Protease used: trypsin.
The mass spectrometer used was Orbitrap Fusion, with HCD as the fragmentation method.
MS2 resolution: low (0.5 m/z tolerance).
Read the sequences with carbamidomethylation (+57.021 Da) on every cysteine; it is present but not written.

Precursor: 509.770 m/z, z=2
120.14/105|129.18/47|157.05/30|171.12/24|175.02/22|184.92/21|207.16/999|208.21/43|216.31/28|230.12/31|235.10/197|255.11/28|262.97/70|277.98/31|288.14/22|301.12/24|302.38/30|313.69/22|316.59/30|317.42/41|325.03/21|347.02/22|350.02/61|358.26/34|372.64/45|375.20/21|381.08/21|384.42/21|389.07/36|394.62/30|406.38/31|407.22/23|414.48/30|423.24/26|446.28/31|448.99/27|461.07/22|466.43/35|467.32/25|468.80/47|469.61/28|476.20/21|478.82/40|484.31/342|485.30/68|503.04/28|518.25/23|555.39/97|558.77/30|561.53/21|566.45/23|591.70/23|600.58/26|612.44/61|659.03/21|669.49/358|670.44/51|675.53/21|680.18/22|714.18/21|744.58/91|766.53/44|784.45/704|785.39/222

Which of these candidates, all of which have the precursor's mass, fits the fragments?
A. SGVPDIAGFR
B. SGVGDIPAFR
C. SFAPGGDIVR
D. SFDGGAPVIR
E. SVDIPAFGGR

D. In terms of matched b and y ions, the counts are 2 for A, 4 for B, 4 for C, 12 for D and 3 for E.

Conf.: 0.99
Peak identities: 120.14 = imm(F) | 207.16 = a(2) | 235.10 = b(2) | 288.14 = y(2) | 389.07 = b(4)-18 | 407.22 = b(4) | 446.28 = b(5)-18 | 484.31 = y(4) | 485.30 = y(4) 13C | 555.39 = y(5) | 612.44 = y(6) | 669.49 = y(7) | 670.44 = y(7) 13C | 766.53 = y(8)-18 | 784.45 = y(8) | 785.39 = y(8) 13C